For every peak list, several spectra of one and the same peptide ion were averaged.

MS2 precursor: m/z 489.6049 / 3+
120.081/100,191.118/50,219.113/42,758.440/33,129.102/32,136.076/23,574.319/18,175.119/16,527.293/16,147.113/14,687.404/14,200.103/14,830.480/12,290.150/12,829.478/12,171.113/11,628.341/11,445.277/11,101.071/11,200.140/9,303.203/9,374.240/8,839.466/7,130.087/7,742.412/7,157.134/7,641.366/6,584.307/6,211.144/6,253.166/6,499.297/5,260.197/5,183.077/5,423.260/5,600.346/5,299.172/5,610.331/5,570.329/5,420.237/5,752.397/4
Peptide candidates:
- IRQETPTAFYIK: very strong, 99%
Monoisotopic mass: 1465.7929 Da
From protein: Galactarate dehydratase (L-threo-forming) (garD, P39829)
Organism: Escherichia coli
Peak assignments:
120.081/100 <imm F>,191.118/50 <b3-NH3^2>,219.113/42 <AF internal>,758.440/33 <unassigned>,129.102/32 <y1-H2O>,136.076/23 <imm Y>,574.319/18 <unassigned>,175.119/16 <unassigned>,527.293/16 <b4>,147.113/14 <y1>,687.404/14 <unassigned>,200.103/14 <unassigned>,830.480/12 <unassigned>,290.150/12 <unassigned>,829.478/12 <unassigned>,171.113/11 <unassigned>,628.341/11 <b5>,445.277/11 <unassigned>,101.071/11 <imm Q>,200.140/9 <unassigned>,303.203/9 <unassigned>,374.240/8 <unassigned>,839.466/7 <y7>,130.087/7 <y1-NH3>,742.412/7 <y6>,157.134/7 <unassigned>,641.366/6 <y5>,584.307/6 <unassigned>,211.144/6 <unassigned>,253.166/6 <b2-NH3>,499.297/5 <a4>,260.197/5 <y2>,183.077/5 <unassigned>,423.260/5 <y3>,600.346/5 <a5>,299.172/5 <unassigned>,610.331/5 <b5-H2O>,570.329/5 <y4>,420.237/5 <y7^2>,752.397/4 <unassigned>

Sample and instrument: This one is from Escherichia coli. MS2 fragmentation method: HCD.